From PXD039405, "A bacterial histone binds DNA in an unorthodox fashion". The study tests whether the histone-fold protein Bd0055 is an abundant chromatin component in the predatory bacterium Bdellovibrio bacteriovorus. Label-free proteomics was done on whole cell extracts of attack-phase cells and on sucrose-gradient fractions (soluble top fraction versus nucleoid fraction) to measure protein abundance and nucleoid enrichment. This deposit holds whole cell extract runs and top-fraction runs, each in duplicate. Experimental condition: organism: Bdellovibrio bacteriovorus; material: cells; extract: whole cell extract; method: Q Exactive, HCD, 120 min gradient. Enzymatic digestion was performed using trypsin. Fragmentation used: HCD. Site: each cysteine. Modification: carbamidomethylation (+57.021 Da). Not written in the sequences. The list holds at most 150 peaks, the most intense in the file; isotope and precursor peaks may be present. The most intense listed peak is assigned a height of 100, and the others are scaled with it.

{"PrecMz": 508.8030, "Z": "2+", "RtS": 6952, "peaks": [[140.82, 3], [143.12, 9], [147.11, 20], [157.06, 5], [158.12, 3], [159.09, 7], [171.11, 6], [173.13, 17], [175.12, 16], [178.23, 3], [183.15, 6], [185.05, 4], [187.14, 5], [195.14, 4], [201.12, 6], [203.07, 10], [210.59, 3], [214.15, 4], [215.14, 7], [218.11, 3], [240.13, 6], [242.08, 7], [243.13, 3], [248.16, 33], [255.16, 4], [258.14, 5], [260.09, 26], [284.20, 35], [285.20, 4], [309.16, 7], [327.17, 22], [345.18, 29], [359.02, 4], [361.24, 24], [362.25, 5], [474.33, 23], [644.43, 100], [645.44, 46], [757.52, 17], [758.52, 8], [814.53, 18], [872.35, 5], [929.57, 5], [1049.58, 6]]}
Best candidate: SN[Deamidated]GIGLLLTK (prob. 99%)
Molecular formula: C45H81N11O15 | Theoretical neutral mass: 1015.5914 Da | Precursor error: +0.1 ppm | Explained intensity: 71% | Bond coverage: 8 of 9 | Source protein: histidine kinase (B9G79_02235, A0A1Z3N4R2) | Protein positions: 251-260 | Organism: Bdellovibrio bacteriovorus | Measured neutral mass: 1015.591 Da | Order not shown by the fragments: G5-L6
Peak labels: 143.12 (int(GI-CO)), 147.11 (y1), 171.11 (int(GI)), 185.05 (b2-H2O), 187.14 (int(LT-CO)), 203.07 (b2), 215.14 (int(LT)), 242.08 (b3-H2O), 248.16 (y2), 260.09 (b3), 284.20 (int(IGL)), 285.20 (int(IGL) iso1), 361.24 (y3), 362.25 (y3 iso1), 474.33 (y4), 644.43 (y6), 645.44 (y6 iso1), 757.52 (y7), 758.52 (y7 iso1), 814.53 (y8), 929.57 (y9)